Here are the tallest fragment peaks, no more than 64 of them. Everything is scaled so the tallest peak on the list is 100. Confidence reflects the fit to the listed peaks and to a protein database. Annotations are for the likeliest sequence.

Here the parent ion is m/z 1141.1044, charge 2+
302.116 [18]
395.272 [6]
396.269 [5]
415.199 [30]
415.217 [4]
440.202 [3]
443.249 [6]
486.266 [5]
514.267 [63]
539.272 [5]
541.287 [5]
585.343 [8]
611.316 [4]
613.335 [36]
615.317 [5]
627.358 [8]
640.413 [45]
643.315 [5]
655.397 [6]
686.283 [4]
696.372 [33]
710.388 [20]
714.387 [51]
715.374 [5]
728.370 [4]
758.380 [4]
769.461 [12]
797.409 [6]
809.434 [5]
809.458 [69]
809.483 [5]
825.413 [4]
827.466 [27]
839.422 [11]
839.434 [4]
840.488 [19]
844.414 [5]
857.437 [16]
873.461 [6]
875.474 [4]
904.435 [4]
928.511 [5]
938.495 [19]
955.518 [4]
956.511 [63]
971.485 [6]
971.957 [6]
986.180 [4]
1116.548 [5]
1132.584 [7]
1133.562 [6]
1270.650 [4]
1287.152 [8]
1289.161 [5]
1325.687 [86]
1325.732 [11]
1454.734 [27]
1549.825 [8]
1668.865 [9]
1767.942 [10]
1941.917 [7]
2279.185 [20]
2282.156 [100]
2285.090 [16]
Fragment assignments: 302.116 b2, 415.199 b3, 443.249 internal-VTLE, 514.267 b4, 585.343 a5, 613.335 b5, 640.413 y6, 686.283 internal-PIC(+57.02)DAE, 696.372 b6-18, 714.387 b6, 769.461 y7, 809.458 b7-18, 827.466 b7, 840.488 y8, 875.474 y16-18(2+), 928.511 a8, 938.495 b8-18, 955.518 y9, 956.511 b8, 1132.584 p-17(2+), 1325.687 y12, 1454.734 y13, 1549.825 y14-18, 1668.865 y15, 1767.942 y16
Proposed peptides: {"DWLVVTLEPIC(+57.02)DAEPIALAR": 0.50, "DWLVVTLEPLC(+57.02)DAEPIALAR": 0.50}
Measured neutral mass: 2280.194 Da

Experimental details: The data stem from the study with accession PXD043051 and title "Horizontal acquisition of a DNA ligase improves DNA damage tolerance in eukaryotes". Source species: Adineta vaga. Experimental condition: material: whole animal soluble protein extract. Protease: trypsin. Data acquired on timsTOF Pro.